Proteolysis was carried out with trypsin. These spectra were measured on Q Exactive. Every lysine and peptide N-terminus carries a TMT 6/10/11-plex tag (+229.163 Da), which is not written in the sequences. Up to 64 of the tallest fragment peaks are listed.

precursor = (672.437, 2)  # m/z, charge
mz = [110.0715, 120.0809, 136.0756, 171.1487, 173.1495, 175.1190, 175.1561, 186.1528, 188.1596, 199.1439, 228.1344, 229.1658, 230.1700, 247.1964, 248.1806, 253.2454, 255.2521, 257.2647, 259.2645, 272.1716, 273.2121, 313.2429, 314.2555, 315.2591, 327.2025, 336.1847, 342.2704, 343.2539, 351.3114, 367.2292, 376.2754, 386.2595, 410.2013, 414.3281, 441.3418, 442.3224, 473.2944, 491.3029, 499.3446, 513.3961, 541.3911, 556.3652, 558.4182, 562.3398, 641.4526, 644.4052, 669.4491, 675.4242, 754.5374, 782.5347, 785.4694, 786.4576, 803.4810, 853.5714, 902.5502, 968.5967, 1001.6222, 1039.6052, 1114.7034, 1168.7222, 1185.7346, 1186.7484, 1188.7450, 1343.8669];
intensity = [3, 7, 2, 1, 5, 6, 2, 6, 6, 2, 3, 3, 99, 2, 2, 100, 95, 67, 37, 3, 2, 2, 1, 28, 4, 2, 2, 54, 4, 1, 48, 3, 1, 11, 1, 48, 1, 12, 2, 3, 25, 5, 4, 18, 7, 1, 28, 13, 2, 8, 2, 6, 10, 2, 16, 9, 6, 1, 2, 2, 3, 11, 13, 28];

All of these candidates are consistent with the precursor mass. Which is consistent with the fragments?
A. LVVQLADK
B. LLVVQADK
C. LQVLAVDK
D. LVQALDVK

LVVQLADK, listed as A. Looking at matched b and y ions, we get 14 for A, 8 for B, 6 for C and 6 for D.

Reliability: very strong
Interpreted peaks: 376.28 = y1, 491.30 = y2, 562.34 = y3, 675.42 = y4, 803.48 = y5, 902.55 = y6, 1001.62 = y7, 343.25 = b1, 442.32 = b2, 541.39 = b3, 669.45 = b4, 782.53 = b5, 853.57 = b6, 968.60 = b7, 473.29 = y2-H2O, 785.47 = y5-H2O, 786.46 = y5-NH3, 315.26 = a1, 414.33 = a2, 513.40 = a3, 641.45 = a4, 754.54 = a5, 1343.87 = precursor, 327.20 = internal VVQ, 230.17 = intact tag